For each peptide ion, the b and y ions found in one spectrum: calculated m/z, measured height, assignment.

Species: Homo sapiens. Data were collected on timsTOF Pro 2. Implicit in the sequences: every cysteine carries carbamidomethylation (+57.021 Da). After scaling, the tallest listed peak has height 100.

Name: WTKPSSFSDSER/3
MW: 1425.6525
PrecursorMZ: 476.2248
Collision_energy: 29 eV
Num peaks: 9
391.194 56 y3
506.221 27 y4
506.223 22 y9 2+
593.253 100 y5
687.346 25 b6
740.321 33 y6
827.353 32 y7
914.385 47 y8
1011.438 15 y9

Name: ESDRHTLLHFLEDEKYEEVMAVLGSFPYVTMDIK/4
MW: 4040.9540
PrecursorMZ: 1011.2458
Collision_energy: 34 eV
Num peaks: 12
375.224 78 y3
557.286 86 y9 2+
675.352 62 b11 2+
685.855 16 y12 2+
869.444 36 y7
966.496 38 y8
1007.487 72 b16 2+
1113.565 38 y9
1200.597 34 y10
1257.618 42 y11
1469.771 17 y13
1538.740 100 b26 2+

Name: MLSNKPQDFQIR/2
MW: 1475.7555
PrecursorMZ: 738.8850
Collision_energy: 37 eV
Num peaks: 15
245.132 100 b2
288.203 47 y2
332.164 35 b3
416.262 80 y3
446.207 32 b4
563.330 32 y4
574.302 45 b5
671.354 13 b6
678.357 16 y5
806.416 13 y6
903.468 83 y7
1031.563 47 y8
1232.638 27 y10
1302.651 16 b11
1345.722 61 y11

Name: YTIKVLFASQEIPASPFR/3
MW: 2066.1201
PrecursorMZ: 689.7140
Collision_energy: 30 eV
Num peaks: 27
265.118 34 b2
337.685 26 y6 2+
378.202 32 b3
419.240 28 y3
468.781 12 b8 2+
506.272 26 y4
506.297 11 b4
512.297 39 b9 2+
576.327 16 b10 2+
577.309 12 y5
605.366 22 b5
640.848 29 b11 2+
674.362 100 y6
675.346 39 y12 2+
697.390 15 b12 2+
718.450 24 b6
787.446 28 y7
845.470 22 y15 2+
865.518 10 b7
916.489 18 y8
936.555 22 b8
1023.587 13 b9
1131.579 22 y10
1151.646 13 b10
1280.688 20 b11
1349.685 10 y12
1393.773 11 b12

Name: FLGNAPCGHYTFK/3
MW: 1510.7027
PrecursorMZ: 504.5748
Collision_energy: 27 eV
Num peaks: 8
395.229 67 y3
456.705 13 y7 2+
505.232 100 y8 2+
540.750 13 y9 2+
558.292 56 y4
752.373 37 y6
912.403 49 y7
1009.456 27 y8

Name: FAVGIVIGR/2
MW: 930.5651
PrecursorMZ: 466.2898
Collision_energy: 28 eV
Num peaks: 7
219.113 32 b2
345.224 67 y3
444.293 52 y4
557.377 6 y5
614.398 100 y6
713.467 43 y7
784.504 19 y8

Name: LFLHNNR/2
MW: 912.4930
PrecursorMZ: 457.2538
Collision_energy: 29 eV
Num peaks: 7
261.160 51 b2
289.162 11 y2
374.244 47 b3
403.205 42 y3
540.264 100 y4
653.348 66 y5
800.416 41 y6

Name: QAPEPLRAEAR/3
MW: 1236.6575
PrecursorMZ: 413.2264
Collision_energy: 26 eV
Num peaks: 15
246.156 15 y2
297.156 14 b3
301.672 15 y5 2+
358.214 19 y6 2+
375.199 8 y3
406.741 100 y7 2+
446.236 55 y4
471.262 20 y8 2+
519.788 92 y9 2+
532.280 6 b10 2+
555.307 17 y10 2+
602.337 12 y5
636.335 6 b6
715.421 8 y6
812.474 5 y7

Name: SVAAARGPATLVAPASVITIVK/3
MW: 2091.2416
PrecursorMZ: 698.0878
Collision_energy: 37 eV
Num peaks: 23
258.145 27 b3
329.182 27 b4
441.743 99 b10 2+
460.313 33 y4
464.297 100 y9 2+
498.285 52 b11 2+
499.816 24 y10 2+
556.320 31 b6
613.342 10 b7
667.383 41 b15 2+
710.394 45 b8
759.497 100 y7
781.432 85 b9
830.535 10 y8
882.479 63 b10
927.587 79 y9
953.578 38 y20 2+
995.563 43 b11
998.624 37 y10
1094.632 10 b12
1097.693 25 y11
1165.669 33 b13
1519.859 26 b17

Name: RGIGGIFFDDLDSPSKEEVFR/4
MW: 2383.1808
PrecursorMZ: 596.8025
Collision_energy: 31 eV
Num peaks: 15
441.257 43 b5
496.264 62 y8 2+
539.769 29 b10 2+
539.780 42 y9 2+
554.341 100 b6
597.293 58 y10 2+
653.836 51 y11 2+
701.409 82 b7
711.349 31 y12 2+
768.862 79 y13 2+
842.397 60 y14 2+
991.521 30 y8
1078.532 13 b10
1078.553 44 y9
1393.675 32 b13

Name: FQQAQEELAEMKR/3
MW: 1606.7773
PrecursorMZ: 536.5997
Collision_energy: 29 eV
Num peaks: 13
276.134 82 b2
317.671 52 y5 2+
374.213 55 y6 2+
404.193 60 b3
434.254 15 y3
475.230 34 b4
503.255 100 y8 2+
563.297 49 y4
603.289 64 b5
634.334 97 y5
747.418 23 y6
1005.503 98 y8
1133.562 38 y9

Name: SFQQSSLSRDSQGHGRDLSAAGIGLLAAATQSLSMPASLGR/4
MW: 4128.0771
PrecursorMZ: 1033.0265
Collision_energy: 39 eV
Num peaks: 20
432.257 68 y4
573.800 31 y11 2+
600.346 99 y6
624.324 84 y12 2+
695.361 44 y14 2+
731.387 65 y7
787.422 16 y16 2+
818.419 27 y8
931.503 57 y9
1018.535 47 y10
1128.623 58 y24 2+
1146.594 86 y11
1193.578 32 b23 2+
1222.089 30 b24 2+
1247.641 71 y12
1318.678 13 y13
1335.173 100 b26 2+
1406.210 14 b28 2+
1441.729 40 b29 2+
1492.253 30 b30 2+

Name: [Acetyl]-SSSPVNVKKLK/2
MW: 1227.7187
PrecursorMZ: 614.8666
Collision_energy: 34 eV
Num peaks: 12
388.292 92 y3
500.235 74 b5
516.387 45 y4
614.278 98 b6
615.455 23 y5
713.346 94 b7
729.498 85 y6
828.567 79 y7
925.619 100 y8
1012.651 28 y9
1082.620 23 b10
1099.683 23 y10

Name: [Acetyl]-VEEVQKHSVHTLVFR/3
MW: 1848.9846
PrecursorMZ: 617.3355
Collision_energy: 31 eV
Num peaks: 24
271.129 75 b2
322.187 10 y2
386.727 74 y6 2+
400.171 57 b3
421.256 54 y3
446.730 64 b7 2+
479.777 60 y8 2+
499.240 25 b4
534.340 26 y4
548.307 67 y9 2+
612.354 88 y10 2+
627.298 100 b5
635.388 77 y5
676.383 53 y11 2+
715.375 10 b12 2+
764.910 12 b13 2+
772.446 54 y6
790.439 48 y13 2+
854.960 52 y14 2+
871.515 25 y7
958.547 10 y8
1078.553 42 b9
1095.606 45 y9
1223.701 10 y10